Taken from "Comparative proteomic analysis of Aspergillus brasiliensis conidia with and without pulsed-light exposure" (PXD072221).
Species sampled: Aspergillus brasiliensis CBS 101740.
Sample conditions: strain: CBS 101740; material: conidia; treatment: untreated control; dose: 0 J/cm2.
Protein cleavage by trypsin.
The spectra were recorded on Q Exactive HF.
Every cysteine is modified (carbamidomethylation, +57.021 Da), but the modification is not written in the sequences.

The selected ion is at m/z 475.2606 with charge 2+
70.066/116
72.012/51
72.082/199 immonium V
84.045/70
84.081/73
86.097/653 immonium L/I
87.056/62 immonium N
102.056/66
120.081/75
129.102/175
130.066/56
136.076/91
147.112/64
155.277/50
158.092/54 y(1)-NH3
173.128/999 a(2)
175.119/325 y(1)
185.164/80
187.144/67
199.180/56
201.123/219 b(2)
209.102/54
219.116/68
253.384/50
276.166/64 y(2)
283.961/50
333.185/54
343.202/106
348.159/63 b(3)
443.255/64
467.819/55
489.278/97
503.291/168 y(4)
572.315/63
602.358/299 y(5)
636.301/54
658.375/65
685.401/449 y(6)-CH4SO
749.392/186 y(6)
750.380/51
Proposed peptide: SIM(ox)VNITR
Certainty: near certain
PTMs: oxidation on M3
Theoretical neutral mass: 948.5063 Da
Precursor mass error: +0.4 ppm
Intensity explained: 66%
Cleavages seen: 5 of 7
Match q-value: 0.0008
Measured neutral mass: 948.507 Da
Order taken from the database: S1-I2, N5-I6